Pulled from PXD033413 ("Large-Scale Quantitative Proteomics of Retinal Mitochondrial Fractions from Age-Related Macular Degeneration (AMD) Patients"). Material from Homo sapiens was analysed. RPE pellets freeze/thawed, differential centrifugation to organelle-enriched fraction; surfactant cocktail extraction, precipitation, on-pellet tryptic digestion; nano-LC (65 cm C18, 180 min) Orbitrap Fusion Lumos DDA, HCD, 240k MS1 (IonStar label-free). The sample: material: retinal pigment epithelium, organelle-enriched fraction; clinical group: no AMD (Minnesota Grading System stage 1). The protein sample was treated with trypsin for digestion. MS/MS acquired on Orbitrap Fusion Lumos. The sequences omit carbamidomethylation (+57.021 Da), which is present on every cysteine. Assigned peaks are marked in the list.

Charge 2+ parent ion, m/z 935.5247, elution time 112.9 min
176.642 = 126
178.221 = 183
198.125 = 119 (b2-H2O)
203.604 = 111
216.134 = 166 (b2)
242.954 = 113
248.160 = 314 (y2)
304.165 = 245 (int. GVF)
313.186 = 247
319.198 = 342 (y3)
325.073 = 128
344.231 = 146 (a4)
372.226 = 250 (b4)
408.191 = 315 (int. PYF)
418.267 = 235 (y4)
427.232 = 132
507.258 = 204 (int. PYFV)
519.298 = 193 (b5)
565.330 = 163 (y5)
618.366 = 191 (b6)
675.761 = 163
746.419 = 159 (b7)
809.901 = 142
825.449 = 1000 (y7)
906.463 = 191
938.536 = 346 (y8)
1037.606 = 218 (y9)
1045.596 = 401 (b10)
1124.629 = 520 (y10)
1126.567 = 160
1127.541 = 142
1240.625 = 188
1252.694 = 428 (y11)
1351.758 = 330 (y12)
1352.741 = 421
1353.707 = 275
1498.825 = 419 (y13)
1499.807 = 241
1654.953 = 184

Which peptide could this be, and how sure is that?
SKGVFVQSVLPYFVATK
Assignment confidence: 99%

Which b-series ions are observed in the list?
b2, b4, b5, b6, b7 and b10.

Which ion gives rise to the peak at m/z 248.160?
The peak at m/z 248.160 belongs to y2, i.e. the last 2 residues (TK), charge 1+.